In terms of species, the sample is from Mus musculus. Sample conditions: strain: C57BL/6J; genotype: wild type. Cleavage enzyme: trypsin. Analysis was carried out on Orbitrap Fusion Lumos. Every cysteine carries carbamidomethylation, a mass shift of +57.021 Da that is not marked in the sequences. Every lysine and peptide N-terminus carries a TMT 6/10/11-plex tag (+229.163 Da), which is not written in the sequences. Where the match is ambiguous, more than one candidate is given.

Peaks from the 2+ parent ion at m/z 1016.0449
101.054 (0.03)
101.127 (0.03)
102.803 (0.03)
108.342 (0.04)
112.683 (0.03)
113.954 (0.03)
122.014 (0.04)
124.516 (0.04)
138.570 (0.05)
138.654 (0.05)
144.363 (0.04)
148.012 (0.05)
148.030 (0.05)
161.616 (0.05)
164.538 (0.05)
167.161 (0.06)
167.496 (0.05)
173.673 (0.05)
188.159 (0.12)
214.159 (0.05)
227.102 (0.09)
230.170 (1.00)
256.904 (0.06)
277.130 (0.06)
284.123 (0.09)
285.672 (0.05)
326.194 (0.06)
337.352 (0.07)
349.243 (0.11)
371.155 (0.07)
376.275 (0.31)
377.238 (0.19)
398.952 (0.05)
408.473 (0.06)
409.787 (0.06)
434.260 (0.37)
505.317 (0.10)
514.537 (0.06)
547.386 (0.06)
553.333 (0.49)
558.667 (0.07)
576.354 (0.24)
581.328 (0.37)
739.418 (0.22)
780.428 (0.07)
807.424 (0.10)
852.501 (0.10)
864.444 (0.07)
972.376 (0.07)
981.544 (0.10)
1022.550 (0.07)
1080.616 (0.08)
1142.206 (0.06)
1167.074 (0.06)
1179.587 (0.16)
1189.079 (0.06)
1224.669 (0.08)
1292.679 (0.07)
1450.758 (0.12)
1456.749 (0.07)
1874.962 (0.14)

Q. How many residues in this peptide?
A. A total of 14 residues.

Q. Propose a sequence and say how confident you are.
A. FGFPEGSVELYAEK
P(correct): 99%
Alternatives: n/a

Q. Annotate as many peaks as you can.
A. 376.275 = y1, 505.317 = y2, 576.354 = y3, 739.418 = y4, 852.501 = y5, 981.544 = y6, 1080.616 = y7, 1224.669 = y9, 1450.758 = y11, 377.238 = b1, 434.260 = b2, 581.328 = b3, 807.424 = b5, 864.444 = b6, 1179.587 = b9, 1292.679 = b10, 349.243 = a1, 553.333 = a3, 227.102 = internal PE, 284.123 = internal PEG, 371.155 = internal PEGS, 230.170 = tag ion